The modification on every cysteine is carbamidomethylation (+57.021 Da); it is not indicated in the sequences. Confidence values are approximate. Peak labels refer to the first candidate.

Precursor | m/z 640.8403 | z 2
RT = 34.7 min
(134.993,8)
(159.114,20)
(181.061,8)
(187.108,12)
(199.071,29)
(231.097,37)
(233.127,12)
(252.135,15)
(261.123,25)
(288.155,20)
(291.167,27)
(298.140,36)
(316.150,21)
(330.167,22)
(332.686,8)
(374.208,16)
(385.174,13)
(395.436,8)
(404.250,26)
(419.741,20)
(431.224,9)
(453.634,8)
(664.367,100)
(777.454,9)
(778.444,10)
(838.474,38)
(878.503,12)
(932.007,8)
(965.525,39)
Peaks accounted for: 159.11 (internal SV-CO), 187.11 (internal SV), 199.07 (b2-H2O), 233.13 (internal PY-CO), 261.12 (internal PY), 288.16 (a3), 291.17 (y3), 298.14 (b3-H2O), 316.15 (b3), 332.69 (y6++), 374.21 (internal LPY), 385.17 (b4-H2O), 404.25 (y4), 664.37 (y6), 777.45 (y7), 878.50 (y8), 965.53 (y9)
Call: (+42.01)-SSVSTLPYIGSK, secure
Chemical formula: C57H93N13O20; Explained intensity: 69%; Bond coverage: 6 of 11; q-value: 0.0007; Precursor neutral mass: 1279.666 Da; Order not shown by the fragments: S1-V3, P7-Y8, G10-K12

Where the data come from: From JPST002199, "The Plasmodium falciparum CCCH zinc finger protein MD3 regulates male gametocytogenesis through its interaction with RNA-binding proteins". The sample: organism: Plasmodium falciparum. Cleavage enzyme: trypsin. Ion dissociation was performed by HCD.